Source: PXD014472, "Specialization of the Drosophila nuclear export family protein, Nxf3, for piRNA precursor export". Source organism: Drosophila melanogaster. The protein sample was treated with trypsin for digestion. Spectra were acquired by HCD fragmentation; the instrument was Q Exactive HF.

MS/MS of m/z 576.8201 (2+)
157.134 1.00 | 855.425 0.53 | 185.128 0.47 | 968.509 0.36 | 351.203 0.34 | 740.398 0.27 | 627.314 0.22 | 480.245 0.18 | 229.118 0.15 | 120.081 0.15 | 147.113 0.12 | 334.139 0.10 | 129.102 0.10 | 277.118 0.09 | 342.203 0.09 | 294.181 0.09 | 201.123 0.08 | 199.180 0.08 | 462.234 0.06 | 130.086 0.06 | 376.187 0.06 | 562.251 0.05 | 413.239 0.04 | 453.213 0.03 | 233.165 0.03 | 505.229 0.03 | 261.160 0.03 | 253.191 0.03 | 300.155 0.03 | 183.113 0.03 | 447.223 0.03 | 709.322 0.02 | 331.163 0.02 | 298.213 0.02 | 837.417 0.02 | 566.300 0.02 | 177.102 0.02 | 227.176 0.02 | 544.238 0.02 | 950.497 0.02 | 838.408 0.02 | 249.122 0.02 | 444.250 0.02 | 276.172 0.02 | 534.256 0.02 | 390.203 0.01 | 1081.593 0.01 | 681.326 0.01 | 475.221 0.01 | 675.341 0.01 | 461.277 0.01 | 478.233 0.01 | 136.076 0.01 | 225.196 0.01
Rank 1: ALIDLFEGFK [almost certain, 99%]
Molecular formula: C56H85N11O15 | Calculated mass: 1151.6227 Da | Explained intensity: 92% | Cleavages seen: 9 of 9 | Precursor neutral mass: 1151.626 Da | Order not fixed by the main ion series: none
Ion assignments: imm(F) (120.081), y1-H2O (129.102), y1-NH3 (130.086), y1 (147.113), a2 (157.134), b2 (185.128), int(LI-CO) (199.180), int(ID-CO) (201.123), int(LI) (227.176), int(ID) (229.118), int(LF-CO) (233.165), int(FE-CO) (249.122), int(LF) (261.160), y2-H2O (276.172), int(FE) (277.118), y2 (294.181), b3 (298.213), int(FEG) (334.139), int(LID) (342.203), y3 (351.203), int(DLF) (376.187), int(LFE) (390.203), b4 (413.239), int(LFEG) (447.223), y4-H2O (462.234), y4 (480.245), int(DLFE) (505.229), y5 (627.314), y6 (740.398), y7-H2O (837.417), y7 (855.425), y8-H2O (950.497), y8 (968.509), y9 (1081.593)